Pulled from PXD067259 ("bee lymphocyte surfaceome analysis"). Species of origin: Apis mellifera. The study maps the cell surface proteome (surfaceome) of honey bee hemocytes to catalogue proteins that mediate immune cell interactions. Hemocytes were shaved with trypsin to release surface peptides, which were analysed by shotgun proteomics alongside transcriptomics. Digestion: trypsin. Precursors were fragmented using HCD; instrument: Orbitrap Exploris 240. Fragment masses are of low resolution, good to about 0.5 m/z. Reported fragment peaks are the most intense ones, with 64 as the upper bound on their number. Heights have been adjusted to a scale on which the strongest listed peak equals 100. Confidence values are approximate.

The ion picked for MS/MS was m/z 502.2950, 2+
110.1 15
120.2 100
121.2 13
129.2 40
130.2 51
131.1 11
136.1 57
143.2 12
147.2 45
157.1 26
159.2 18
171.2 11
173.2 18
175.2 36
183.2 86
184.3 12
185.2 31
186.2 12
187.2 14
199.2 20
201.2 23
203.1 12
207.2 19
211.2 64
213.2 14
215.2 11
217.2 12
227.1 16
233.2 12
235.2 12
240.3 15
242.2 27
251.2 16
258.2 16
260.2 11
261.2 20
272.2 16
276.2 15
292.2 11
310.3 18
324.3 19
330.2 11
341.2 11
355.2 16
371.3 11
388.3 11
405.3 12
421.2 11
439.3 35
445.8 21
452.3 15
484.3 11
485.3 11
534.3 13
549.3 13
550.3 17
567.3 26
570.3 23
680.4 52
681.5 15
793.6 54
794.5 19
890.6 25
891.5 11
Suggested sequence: LPLIQYEK
Confidence in the match: 99%
Not ruled out: none close
Chemical formula: C48H78N10O13
Share of listed intensity explained: 46%
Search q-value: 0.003
From protein: Transmembrane protein 53-A (552562, A0A7M7H1E8)
Location: 303-310
Protein's organism: Apis mellifera
Assignments:
110.1 15 unknown
120.2 100 unknown
121.2 13 unknown
129.2 40 y1-H2O
130.2 51 y1-NH3
131.1 11 unknown
136.1 57 imm Y
143.2 12 unknown
147.2 45 y1
157.1 26 unknown
159.2 18 unknown
171.2 11 unknown
173.2 18 unknown
175.2 36 unknown
183.2 86 a2
184.3 12 unknown
185.2 31 unknown
186.2 12 unknown
187.2 14 unknown
199.2 20 unknown
201.2 23 unknown
203.1 12 unknown
207.2 19 unknown
211.2 64 b2
213.2 14 unknown
215.2 11 unknown
217.2 12 unknown
227.1 16 unknown
233.2 12 unknown
235.2 12 unknown
240.3 15 unknown
242.2 27 unknown
251.2 16 unknown
258.2 16 unknown
260.2 11 unknown
261.2 20 unknown
272.2 16 unknown
276.2 15 y2
292.2 11 unknown
310.3 18 unknown
324.3 19 b3
330.2 11 unknown
341.2 11 unknown
355.2 16 unknown
371.3 11 unknown
388.3 11 unknown
405.3 12 unknown
421.2 11 unknown
439.3 35 y3
445.8 21 y7 2+
452.3 15 unknown
484.3 11 unknown
485.3 11 unknown
534.3 13 unknown
549.3 13 y4-H2O
550.3 17 y4-NH3
567.3 26 y4
570.3 23 unknown
680.4 52 y5
681.5 15 y5 M+1
793.6 54 y6
794.5 19 y6 M+1
890.6 25 y7
891.5 11 y7 M+1